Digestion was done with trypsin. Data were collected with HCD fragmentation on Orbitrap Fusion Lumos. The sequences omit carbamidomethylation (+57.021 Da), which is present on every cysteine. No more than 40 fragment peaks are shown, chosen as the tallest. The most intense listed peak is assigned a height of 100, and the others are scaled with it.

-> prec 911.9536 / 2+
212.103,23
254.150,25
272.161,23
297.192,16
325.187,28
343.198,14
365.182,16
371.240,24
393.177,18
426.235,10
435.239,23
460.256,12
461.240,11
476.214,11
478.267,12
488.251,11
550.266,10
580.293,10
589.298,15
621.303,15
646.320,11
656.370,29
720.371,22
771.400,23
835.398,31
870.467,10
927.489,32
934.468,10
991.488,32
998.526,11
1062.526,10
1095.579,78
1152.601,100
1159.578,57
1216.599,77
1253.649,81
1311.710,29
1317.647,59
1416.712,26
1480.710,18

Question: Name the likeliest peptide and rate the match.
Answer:
- IGTAYTGPAGVDVADLM(+15.99)R - 0.99

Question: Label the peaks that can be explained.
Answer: b3-H2O = 254.150 | b3 = 272.161 | b4-H2O = 325.187 | b4 = 343.198 | y3-CH4SO = 371.240 | internal-GTAY = 393.177 | y3 = 435.239 | b5-H2O = 488.251 | y4 = 550.266 | y11++ = 580.293 | b6-H2O = 589.298 | y5 = 621.303 | b7-H2O = 646.320 | y6-CH4SO = 656.370 | y6 = 720.371 | y7-CH4SO = 771.400 | y7 = 835.398 | y8-CH4SO = 870.467 | y9-CH4SO = 927.489 | y8 = 934.468 | y9 = 991.488 | y10-CH4SO = 998.526 | y10 = 1062.526 | y11-CH4SO = 1095.579 | y12-CH4SO = 1152.601 | y11 = 1159.578 | y12 = 1216.599 | y13-CH4SO = 1253.649 | y13 = 1317.647 | y14-CH4SO = 1416.712 | y14 = 1480.710

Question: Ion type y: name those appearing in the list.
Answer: y3, y4, y5, y6, y7, y8, y9, y10, y11, y12, y13 and y14.

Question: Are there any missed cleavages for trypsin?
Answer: None present.

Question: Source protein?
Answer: Mitochondrial import receptor subunit TOM20 (CTHT_0034620, G0S6E4, Chaetomium thermophilum), residues 157 to 174.

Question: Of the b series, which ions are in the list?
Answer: b3 and b4.